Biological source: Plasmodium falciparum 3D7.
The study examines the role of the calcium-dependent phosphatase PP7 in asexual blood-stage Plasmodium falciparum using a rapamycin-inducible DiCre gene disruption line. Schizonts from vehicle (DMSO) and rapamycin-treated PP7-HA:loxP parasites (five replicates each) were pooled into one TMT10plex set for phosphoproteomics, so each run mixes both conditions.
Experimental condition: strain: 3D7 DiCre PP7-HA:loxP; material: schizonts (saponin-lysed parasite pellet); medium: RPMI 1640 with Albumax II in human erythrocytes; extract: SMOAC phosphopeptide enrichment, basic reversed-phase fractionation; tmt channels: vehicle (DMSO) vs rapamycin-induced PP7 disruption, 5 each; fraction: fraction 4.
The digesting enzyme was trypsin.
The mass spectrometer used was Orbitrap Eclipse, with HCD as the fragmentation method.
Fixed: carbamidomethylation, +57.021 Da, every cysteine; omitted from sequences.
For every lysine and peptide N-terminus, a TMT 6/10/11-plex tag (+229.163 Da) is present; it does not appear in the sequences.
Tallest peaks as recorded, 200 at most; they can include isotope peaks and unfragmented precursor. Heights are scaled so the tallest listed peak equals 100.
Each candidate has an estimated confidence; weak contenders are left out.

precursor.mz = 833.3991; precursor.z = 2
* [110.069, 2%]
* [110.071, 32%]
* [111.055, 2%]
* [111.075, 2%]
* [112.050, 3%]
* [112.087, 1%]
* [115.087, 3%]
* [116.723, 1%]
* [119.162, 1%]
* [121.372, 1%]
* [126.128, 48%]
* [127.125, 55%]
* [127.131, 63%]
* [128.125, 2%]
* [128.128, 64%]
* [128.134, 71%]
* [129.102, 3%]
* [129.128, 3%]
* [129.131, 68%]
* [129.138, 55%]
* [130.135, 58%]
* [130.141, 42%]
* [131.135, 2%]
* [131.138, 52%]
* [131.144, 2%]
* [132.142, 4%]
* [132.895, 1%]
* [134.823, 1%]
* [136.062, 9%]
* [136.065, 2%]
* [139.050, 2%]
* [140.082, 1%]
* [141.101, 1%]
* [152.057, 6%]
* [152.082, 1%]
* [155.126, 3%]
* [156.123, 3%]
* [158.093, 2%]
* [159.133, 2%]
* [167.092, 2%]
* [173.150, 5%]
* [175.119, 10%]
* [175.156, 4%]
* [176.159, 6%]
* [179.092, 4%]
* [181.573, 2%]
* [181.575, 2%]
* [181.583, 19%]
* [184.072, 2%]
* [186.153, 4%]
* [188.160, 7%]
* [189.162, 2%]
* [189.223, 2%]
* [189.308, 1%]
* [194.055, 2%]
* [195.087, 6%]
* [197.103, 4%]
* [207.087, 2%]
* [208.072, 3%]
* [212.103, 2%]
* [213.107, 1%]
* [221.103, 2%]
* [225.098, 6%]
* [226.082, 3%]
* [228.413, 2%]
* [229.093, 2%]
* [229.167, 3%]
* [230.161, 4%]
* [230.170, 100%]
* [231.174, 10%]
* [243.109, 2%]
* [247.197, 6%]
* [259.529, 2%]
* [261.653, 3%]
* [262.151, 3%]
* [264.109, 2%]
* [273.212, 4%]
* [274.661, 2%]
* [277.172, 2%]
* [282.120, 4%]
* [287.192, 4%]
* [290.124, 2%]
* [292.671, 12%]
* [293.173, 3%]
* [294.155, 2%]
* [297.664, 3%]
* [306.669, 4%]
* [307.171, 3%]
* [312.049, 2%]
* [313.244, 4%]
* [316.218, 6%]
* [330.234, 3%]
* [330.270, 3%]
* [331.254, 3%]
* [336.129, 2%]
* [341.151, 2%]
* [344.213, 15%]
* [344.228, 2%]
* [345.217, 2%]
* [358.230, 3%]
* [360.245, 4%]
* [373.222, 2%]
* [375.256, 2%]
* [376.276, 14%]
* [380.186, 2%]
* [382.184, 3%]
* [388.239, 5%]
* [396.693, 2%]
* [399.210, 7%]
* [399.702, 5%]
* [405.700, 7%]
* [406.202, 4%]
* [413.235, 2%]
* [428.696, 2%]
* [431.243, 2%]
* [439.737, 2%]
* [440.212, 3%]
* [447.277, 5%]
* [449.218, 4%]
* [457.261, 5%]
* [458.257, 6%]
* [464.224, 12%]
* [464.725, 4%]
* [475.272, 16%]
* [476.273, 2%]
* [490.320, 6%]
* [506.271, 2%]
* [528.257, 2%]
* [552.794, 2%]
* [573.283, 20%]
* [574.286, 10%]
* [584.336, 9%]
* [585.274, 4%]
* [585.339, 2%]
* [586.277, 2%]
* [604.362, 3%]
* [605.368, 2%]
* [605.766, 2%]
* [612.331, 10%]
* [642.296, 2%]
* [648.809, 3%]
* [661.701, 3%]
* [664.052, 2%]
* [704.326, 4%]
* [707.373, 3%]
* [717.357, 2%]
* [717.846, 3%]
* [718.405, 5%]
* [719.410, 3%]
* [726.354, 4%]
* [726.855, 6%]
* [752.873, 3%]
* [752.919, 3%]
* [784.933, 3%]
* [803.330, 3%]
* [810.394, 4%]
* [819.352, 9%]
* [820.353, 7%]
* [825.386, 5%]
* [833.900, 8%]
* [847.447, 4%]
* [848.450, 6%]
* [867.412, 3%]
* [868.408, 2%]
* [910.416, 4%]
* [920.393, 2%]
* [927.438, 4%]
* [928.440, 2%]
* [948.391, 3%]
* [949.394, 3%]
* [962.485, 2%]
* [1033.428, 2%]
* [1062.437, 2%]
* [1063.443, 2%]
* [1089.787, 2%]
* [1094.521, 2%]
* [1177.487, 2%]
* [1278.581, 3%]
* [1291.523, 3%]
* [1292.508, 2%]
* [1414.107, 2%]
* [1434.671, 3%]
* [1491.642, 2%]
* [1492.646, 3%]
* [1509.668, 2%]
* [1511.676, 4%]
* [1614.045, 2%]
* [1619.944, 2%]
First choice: NNDMDENNNK, 0.99
Mods: only the fixed ones | Molecular formula: C60[13C]8H110N18[15N]2O26S | Explained intensity: 60% | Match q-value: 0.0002 | Neutral mass: 1664.784 Da
Peak labels:
- tag ion, 230.170
- reporter, 128.134
- reporter, 129.131
- reporter, 128.128
- reporter, 127.131
- reporter, 130.135
- reporter, 129.138
- reporter, 127.125
- reporter, 131.138
- reporter, 126.128
- reporter, 130.141
- b3, 573.283
- b1, 344.213
- y1, 376.276
- tag ion M+1, 231.174
- b3 M+1, 574.286
- b5, 819.352
- b5 M+1, 820.353
- a1, 316.218
- y2, 490.320
- b2, 458.257
- y4, 718.405
- y5, 847.447
- reporter M+1, 132.142
- b4, 704.326
- y4 M+1, 719.410
- y3, 604.362
- reporter, 129.128
- b6 M+1, 949.394
- b6, 948.391
- reporter, 131.135
- b1 M+1, 345.217
- y3 M+1, 605.368
- a6, 920.393
- b7, 1062.437
- reporter, 131.144
- reporter, 128.125